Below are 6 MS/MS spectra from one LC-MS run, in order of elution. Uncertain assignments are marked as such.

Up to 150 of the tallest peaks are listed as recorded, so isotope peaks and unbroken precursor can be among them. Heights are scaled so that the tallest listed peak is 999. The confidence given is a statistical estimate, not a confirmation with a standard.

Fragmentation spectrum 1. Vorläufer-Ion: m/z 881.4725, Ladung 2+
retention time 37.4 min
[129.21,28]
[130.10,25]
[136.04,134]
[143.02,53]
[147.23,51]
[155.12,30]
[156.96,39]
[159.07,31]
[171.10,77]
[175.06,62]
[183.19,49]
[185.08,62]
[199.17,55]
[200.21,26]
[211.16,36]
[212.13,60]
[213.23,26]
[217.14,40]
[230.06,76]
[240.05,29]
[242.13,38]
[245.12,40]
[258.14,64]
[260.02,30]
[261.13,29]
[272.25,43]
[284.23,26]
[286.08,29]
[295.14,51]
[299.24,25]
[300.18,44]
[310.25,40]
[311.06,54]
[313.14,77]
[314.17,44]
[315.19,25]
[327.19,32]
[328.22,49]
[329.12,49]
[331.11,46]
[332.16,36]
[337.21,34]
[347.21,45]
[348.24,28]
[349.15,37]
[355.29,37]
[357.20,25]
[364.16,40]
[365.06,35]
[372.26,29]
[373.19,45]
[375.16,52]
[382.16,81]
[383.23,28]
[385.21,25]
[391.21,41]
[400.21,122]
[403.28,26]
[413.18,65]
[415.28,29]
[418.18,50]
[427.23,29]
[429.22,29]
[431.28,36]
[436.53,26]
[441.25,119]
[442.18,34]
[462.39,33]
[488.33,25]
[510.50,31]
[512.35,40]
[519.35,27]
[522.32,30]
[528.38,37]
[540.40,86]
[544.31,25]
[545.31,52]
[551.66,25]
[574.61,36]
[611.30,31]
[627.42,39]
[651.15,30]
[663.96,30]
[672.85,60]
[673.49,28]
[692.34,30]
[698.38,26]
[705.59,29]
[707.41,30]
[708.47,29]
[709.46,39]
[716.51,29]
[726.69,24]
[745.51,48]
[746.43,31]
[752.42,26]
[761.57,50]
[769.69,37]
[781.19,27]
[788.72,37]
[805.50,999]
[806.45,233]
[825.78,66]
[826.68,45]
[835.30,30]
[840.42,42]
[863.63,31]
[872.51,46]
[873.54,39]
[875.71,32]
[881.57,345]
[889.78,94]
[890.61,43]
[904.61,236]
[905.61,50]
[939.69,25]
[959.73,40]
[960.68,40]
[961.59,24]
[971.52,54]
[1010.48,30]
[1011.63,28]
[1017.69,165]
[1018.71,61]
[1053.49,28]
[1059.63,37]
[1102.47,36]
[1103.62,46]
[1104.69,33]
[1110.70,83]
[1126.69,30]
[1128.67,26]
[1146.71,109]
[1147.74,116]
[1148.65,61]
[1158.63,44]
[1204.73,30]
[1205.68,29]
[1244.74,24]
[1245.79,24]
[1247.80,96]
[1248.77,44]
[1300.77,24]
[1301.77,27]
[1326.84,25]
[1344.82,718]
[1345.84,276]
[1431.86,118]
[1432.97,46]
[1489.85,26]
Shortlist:
1) AASTSPTELVPYGLSLR | firm, 99%
Chemical formula: C78H128N20O26; Calculated mass: 1760.9309 Da; Bond coverage: 10 of 16; Precursor neutral mass: 1760.930 Da
Matched peaks: 136.04 [Y immonium]; 212.13 [b3-H2O]; 313.14 [b4-H2O]; 400.21 [b5-H2O]; 418.18 [b5]; 488.33 [y4]; 528.38 [y5-NH3]; 545.31 [y5]; 708.47 [y6]; 805.50 [y7]; 806.45 [y7 isotope]; 904.61 [y8]; 905.61 [y8 isotope]; 1017.69 [y9]; 1018.71 [y9 isotope]; 1128.67 [y10-H2O]; 1146.71 [y10]; 1247.80 [y11]; 1248.77 [y11 isotope]; 1326.84 [y12-H2O]; 1344.82 [y12]; 1345.84 [y12 isotope]; 1431.86 [y13]; 1432.97 [y13 isotope]

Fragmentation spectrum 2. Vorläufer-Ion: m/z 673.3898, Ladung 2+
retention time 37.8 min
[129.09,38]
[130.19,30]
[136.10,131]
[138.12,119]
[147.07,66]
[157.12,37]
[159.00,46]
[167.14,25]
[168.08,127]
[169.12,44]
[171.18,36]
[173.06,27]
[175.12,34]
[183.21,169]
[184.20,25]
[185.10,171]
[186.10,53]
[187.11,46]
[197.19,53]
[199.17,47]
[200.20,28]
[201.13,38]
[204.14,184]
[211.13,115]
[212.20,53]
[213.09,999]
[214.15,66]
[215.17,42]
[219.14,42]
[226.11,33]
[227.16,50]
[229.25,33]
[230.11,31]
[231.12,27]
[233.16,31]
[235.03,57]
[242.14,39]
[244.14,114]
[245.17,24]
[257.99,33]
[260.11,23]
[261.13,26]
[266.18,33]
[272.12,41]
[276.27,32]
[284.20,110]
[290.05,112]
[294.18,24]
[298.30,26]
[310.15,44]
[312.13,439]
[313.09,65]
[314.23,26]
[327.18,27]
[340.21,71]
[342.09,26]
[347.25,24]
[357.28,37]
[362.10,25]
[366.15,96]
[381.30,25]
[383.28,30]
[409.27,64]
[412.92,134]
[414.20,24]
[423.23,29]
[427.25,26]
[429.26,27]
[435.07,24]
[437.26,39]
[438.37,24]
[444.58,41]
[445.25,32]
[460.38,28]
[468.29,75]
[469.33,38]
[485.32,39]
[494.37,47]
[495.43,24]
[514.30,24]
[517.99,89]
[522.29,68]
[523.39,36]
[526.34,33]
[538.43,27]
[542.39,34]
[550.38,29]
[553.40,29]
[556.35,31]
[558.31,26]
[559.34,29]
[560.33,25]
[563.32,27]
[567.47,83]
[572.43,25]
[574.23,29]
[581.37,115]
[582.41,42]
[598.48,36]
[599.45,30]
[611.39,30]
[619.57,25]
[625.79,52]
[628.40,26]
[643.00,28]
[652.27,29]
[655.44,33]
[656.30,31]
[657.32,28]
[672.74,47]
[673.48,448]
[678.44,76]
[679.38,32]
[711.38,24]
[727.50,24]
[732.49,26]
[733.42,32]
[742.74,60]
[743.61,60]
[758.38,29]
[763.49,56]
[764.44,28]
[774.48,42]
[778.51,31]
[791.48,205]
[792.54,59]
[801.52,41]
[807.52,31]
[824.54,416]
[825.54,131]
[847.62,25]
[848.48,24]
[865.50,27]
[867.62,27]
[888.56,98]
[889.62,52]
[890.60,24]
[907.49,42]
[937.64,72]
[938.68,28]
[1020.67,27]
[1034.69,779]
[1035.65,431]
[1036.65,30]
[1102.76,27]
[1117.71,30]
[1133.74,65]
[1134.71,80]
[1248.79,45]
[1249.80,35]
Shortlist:
1) PDVPLPELQLPK | firm, 99%
Chemical formula: C63H104N14O18; Calculated mass: 1344.7653 Da; Bond coverage: 11 of 11; Precursor neutral mass: 1344.765 Da
Matched peaks: 129.09 [y1-H2O]; 147.07 [y1]; 185.10 [a2]; 213.09 [b2]; 226.11 [y2-H2O]; 227.16 [y2-NH3]; 244.14 [y2]; 284.20 [a3]; 294.18 [b3-H2O]; 312.13 [b3]; 340.21 [y3-NH3]; 357.28 [y3]; 409.27 [b4]; 412.92 [y7 2+]; 468.29 [y4-NH3]; 485.32 [y4]; 517.99 [y9 2+]; 522.29 [b5]; 567.47 [y10 2+]; 581.37 [y5-NH3]; 582.41 [y5-NH3 isotope]; 598.48 [y5]; 727.50 [y6]; 824.54 [y7]; 825.54 [y7 isotope]; 937.64 [y8]; 938.68 [y8 isotope]; 1034.69 [y9]; 1035.65 [y9 isotope]; 1133.74 [y10]; 1248.79 [y11]; 1249.80 [y11 isotope]

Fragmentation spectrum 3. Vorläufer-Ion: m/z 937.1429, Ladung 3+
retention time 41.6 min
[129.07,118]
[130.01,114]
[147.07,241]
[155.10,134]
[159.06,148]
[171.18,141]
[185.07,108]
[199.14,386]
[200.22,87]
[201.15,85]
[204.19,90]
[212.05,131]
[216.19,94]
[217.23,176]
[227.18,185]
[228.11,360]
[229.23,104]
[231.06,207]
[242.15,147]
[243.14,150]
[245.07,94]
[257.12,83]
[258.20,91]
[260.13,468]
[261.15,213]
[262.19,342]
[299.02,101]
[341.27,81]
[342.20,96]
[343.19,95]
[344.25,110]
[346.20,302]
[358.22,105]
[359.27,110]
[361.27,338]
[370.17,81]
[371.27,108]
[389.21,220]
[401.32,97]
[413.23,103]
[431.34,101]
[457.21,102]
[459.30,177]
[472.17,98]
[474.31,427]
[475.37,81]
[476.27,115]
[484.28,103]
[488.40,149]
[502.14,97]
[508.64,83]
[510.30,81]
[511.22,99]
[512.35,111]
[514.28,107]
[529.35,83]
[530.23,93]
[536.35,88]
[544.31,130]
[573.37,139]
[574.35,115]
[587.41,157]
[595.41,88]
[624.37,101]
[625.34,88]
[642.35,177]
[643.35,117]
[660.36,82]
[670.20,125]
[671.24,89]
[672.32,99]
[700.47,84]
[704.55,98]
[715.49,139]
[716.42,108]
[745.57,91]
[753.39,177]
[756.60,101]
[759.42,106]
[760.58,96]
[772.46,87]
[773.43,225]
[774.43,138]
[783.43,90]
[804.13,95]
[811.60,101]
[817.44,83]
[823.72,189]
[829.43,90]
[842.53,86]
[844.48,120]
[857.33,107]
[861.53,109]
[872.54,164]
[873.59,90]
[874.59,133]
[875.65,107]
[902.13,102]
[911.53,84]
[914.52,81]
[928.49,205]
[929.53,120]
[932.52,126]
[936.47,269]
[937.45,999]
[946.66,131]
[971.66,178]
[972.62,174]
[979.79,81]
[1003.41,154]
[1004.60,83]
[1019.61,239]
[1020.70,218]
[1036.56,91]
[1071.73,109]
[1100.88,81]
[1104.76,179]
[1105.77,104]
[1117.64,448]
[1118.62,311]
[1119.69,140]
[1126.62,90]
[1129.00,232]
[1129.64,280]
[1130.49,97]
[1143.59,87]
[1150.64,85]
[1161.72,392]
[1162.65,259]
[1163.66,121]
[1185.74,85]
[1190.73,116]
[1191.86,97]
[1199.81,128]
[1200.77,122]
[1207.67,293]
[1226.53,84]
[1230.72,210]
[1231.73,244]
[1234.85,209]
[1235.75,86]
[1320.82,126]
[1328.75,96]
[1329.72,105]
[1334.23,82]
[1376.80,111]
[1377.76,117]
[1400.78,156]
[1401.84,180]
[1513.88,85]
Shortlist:
1) VVFLQQGSSPFLESQGTEDWVIVDK at M+1 | firm, 99%
Chemical formula: C128H194N30O41; Calculated mass: 2807.4018 Da; Bond coverage: 18 of 24; Precursor neutral mass: 2808.407 Da (M+1 peak)
Matched peaks: 147.07 [y1]; 159.06 [W immonium]; 171.18 [a2]; 199.14 [b2]; 262.19 [y2]; 346.20 [b3]; 361.27 [y3]; 431.34 [a4]; 459.30 [b4]; 474.31 [y4]; 475.37 [y4 isotope]; 573.37 [y5]; 587.41 [b5]; 715.49 [b6]; 753.39 [y13 2+]; 759.42 [y6]; 772.46 [b7]; 874.59 [y7]; 928.49 [b9-H2O]; 1003.41 [y8]; 1004.60 [y8 isotope]; 1104.76 [y9]; 1105.77 [y9 isotope]; 1143.59 [y10-H2O]; 1161.72 [y10]; 1162.65 [y10 isotope]; 1190.73 [b11]; 1191.86 [b11 isotope]

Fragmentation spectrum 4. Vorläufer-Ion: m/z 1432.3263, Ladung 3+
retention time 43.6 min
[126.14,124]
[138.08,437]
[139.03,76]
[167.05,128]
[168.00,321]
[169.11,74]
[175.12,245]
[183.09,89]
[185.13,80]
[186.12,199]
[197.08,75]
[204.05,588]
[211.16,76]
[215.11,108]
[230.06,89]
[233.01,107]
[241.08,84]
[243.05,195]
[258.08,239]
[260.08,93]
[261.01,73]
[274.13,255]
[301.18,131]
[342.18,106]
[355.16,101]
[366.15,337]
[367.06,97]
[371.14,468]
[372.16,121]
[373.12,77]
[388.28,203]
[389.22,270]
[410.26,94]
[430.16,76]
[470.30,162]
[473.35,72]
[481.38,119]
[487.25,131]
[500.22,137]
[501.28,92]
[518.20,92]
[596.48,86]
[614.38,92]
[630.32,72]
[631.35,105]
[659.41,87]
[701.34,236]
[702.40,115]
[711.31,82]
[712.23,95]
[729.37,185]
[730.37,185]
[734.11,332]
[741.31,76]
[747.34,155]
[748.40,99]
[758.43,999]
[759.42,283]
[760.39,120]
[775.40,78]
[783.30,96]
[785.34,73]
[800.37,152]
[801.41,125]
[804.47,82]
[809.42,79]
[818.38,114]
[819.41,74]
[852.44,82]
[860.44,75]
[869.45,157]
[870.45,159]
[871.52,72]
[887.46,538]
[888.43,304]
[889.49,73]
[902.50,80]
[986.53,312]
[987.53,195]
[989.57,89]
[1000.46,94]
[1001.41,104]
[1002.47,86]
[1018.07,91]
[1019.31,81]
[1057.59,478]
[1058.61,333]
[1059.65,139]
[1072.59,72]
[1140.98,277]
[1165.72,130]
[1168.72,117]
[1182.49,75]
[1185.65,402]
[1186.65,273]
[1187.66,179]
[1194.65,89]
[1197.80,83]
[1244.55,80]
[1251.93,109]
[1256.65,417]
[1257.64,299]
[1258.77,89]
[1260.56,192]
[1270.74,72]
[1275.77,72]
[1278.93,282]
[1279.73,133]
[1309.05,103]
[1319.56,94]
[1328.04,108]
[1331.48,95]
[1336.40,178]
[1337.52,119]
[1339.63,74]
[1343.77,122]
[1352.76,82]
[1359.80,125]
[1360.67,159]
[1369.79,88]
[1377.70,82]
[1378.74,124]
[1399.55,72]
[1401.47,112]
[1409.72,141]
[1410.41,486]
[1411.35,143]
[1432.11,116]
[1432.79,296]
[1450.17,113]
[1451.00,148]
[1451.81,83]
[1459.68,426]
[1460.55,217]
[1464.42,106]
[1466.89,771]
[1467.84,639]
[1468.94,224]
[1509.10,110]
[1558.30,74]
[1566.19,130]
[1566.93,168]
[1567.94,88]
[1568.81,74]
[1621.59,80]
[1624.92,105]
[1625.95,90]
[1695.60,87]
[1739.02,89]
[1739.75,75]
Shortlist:
1) EMQENDASMQN[Deamidated]VVFDYLHATAFQGTPLAQAVEGPSENVR | tentative, 50%
2) EMQENDASMQNVVFDYLHATAFQ[Deamidated]GTPLAQAVEGPSENVR | speculative, 20%
3) EMQENDASMQ[Deamidated]NVVFDYLHATAFQGTPLAQAVEGPSENVR | speculative, 10%
4) another sequence or form | speculative, 20%
The doubt is over which residue is modified.
Precursor neutral mass: 4293.957 Da
Matched peaks, taking the likeliest candidate: 175.12 [y1]; 274.13 [y2]; 371.14 [b3-H2O]; 388.28 [y3]; 389.22 [b3]; 500.22 [b4-H2O or y4-NH3]; 518.20 [b4]; 701.34 [y6]; 702.40 [y6 isotope]; 734.11 [y14 2+]; 741.31 [y7-NH3]; 747.34 [b6]; 758.43 [y7]; 759.42 [y7 isotope]; 800.37 [b7-H2O]; 818.38 [b7]; 819.41 [b7 isotope]; 869.45 [y8-H2O]; 870.45 [y8-NH3 or b15 2+]; 887.46 [y8]; 888.43 [y8 isotope]; 986.53 [y9]; 987.53 [y9 isotope]; 1057.59 [y10]; 1058.61 [y10 isotope]; 1185.65 [y11]; 1186.65 [y11 isotope]; 1256.65 [y12]; 1257.64 [y12 isotope]; 1278.93 [y24 2+]; 1336.40 [y25 2+ or b23 2+]; 1352.76 [y13-NH3]; 1369.79 [y13]; 1409.72 [y26 2+]; 1459.68 [b13-H2O or y27 2+]; 1466.89 [y14]; 1467.84 [y14 isotope]; 1509.10 [y28 2+]; 1624.92 [y16]; 1625.95 [y16 isotope]; 1739.75 [b15]

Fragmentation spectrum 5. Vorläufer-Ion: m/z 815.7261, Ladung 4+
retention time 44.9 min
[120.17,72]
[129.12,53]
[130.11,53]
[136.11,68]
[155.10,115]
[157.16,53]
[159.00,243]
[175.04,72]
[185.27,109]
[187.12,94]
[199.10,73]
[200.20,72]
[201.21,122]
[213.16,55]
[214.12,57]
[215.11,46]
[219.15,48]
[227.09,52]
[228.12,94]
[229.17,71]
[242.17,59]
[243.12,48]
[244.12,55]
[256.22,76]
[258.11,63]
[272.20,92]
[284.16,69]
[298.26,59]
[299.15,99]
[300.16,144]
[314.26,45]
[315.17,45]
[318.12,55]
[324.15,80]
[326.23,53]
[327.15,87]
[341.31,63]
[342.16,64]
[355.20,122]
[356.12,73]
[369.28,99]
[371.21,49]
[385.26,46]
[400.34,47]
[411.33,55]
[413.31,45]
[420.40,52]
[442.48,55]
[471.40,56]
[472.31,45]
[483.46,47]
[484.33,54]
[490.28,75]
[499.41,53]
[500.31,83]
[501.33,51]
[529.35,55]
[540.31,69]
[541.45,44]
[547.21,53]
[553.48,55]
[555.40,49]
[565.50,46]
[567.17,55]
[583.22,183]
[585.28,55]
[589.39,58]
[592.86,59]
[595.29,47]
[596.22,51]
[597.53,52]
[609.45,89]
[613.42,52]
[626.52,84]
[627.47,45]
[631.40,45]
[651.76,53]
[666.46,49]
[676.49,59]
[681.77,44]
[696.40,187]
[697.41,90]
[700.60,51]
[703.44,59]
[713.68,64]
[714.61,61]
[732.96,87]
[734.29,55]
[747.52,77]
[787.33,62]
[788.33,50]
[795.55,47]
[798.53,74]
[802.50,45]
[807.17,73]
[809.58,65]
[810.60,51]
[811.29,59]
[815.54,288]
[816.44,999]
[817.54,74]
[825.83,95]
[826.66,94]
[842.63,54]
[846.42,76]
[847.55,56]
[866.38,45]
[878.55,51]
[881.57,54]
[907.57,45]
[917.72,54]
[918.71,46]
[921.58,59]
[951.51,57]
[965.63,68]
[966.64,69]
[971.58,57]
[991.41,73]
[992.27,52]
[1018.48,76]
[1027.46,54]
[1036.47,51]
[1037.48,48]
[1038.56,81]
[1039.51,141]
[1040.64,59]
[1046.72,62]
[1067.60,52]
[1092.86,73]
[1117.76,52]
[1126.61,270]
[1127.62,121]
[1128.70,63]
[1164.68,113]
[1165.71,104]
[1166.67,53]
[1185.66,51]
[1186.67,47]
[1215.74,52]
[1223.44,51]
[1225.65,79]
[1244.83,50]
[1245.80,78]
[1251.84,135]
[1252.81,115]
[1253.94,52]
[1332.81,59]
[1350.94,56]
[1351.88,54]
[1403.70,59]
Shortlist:
1) EVLQLPDVALEAFALWLVSPLLEVQLKPK at M+1 | fair, 80%
2) EVLQLPDVALEAFALWLVSPLLEVQ[Deamidated]LKPK | speculative, 15%
A deamidated peptide is hard to tell from a heavier isotope of the unmodified one.
Precursor neutral mass: 3258.875 Da (M+1 peak)
Matched peaks, taking the likeliest candidate: 120.17 [F immonium]; 159.00 [W immonium]; 201.21 [a2]; 244.12 [y2]; 314.26 [a3]; 324.15 [b3-H2O]; 342.16 [b3]; 583.22 [b5]; 613.42 [y5]; 626.52 [y11 2+]; 825.83 [y14 2+]; 917.72 [y16 2+]; 965.63 [b9]; 1067.60 [y9]; 1164.68 [y10]; 1165.71 [y10 isotope]; 1251.84 [y11]; 1252.81 [y11 isotope]; 1350.94 [y12]; 1351.88 [y12 isotope]

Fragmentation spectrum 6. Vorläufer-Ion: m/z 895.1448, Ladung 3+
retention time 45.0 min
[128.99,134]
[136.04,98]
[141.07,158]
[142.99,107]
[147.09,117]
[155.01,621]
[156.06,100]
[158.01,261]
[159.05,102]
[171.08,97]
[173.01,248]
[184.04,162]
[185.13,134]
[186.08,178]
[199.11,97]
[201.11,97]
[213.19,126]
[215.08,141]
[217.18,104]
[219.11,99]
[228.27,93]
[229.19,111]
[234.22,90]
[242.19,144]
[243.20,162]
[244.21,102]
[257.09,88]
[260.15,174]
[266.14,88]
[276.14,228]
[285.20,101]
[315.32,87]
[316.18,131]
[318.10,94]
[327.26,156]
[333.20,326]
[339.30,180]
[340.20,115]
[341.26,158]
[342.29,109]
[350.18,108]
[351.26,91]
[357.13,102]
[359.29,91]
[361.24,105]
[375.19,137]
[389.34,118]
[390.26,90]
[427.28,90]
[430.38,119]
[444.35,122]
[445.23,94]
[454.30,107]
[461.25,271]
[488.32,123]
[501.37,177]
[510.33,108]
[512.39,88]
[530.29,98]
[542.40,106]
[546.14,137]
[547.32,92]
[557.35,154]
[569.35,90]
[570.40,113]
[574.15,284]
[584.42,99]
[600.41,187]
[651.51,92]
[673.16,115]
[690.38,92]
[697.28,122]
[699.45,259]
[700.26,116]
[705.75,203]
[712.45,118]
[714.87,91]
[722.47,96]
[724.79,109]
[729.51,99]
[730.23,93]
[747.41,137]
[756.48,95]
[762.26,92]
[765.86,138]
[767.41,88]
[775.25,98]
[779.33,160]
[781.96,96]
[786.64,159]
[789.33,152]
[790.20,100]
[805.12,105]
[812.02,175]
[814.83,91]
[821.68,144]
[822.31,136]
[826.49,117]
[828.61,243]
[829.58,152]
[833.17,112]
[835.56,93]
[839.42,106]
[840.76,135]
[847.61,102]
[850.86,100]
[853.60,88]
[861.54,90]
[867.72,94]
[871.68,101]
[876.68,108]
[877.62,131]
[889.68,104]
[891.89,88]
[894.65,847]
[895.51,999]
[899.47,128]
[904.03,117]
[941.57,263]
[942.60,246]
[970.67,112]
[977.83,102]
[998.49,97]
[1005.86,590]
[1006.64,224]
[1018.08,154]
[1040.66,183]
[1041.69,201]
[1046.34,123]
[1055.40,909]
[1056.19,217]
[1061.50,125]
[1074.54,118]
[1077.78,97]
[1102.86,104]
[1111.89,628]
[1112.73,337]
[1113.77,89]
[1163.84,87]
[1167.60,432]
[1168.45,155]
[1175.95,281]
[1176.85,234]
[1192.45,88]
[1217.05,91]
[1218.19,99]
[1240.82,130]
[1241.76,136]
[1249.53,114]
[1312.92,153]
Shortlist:
1) NAM[Oxidation]QIVGFLDHEAEAVLEVVAAVLK at M+1 | firm, 99%
Chemical formula: C120H196N30O37S; Calculated mass: 2681.4098 Da; Bond coverage: 17 of 24; Precursor neutral mass: 2682.413 Da (M+1 peak)
Matched peaks: 147.09 [y1]; 186.08 [b2]; 260.15 [y2]; 333.20 [b3]; 359.29 [y3]; 430.38 [y4]; 461.25 [b4]; 501.37 [y5]; 574.15 [b5]; 600.41 [y6]; 699.45 [y7]; 700.26 [y7 isotope]; 786.64 [b14 2+]; 828.61 [y8]; 829.58 [y8 isotope]; 871.68 [b16 2+]; 941.57 [y9]; 1005.86 [y19 2+]; 1040.66 [y10]; 1055.40 [y20 2+]; 1111.89 [y11 or y21 2+]; 1175.95 [y22 2+]; 1240.82 [y12]

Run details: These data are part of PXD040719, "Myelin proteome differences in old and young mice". Sample species: Mus musculus. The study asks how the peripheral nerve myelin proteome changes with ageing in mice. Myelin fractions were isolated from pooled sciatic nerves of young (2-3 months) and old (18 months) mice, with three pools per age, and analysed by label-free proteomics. The sample: strain: C57BL/6J; material: sciatic nerve myelin fraction (pooled nerves); extract: myelin isolated by sucrose gradient ultracentrifugation. The digestion used trypsin. The fragmentation method was HCD, and the measurements were made on Orbitrap Fusion Lumos. Fragments were measured at unit resolution, so match them within 0.5 m/z.